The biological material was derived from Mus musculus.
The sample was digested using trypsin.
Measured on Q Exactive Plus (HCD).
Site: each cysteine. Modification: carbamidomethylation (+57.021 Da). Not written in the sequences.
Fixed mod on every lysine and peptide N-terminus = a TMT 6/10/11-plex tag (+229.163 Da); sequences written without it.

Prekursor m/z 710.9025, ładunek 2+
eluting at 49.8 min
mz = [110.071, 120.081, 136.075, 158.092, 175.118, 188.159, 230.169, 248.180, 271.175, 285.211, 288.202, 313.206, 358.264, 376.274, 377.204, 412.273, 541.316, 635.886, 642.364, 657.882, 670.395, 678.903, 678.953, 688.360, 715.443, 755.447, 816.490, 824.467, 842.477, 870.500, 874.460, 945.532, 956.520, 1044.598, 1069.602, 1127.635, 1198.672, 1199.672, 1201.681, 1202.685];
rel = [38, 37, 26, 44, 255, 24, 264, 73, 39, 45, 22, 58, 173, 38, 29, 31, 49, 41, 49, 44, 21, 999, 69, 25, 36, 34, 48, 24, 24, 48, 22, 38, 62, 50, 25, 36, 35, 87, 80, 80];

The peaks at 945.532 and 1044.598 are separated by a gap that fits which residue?
The difference is 99.066, which corresponds to valine (V), residue mass 99.068.

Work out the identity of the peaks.
ion	m/z
y(1)	175.118
y(2)	288.202
y(6)	715.443
y(7)	816.490
y(8)	945.532
y(9)	1044.598
b(1)	377.204
y(1)-NH3	158.092
y(2)-NH3	271.175
b(2)-CH4SO	412.273
b(3)-CH4SO	541.316
b(4)-CH4SO	642.364
b(5)-CH4SO	755.447
b(6)-CH4SO	842.477
b(7)-CH4SO	956.520
b(8)-CH4SO	1069.602
parent-CH4SO(2+)	678.903
tag ion	230.169

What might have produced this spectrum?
{"M[Oxidation]VETLSNLLR": "secure"}

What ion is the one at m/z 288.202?
Ion: y(2). m/z: 288.202. Corresponds to the last 2 residues (LR), charge 1+.

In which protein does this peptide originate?
DNA ligase 1 (Lig1, P37913), residues 306 to 315.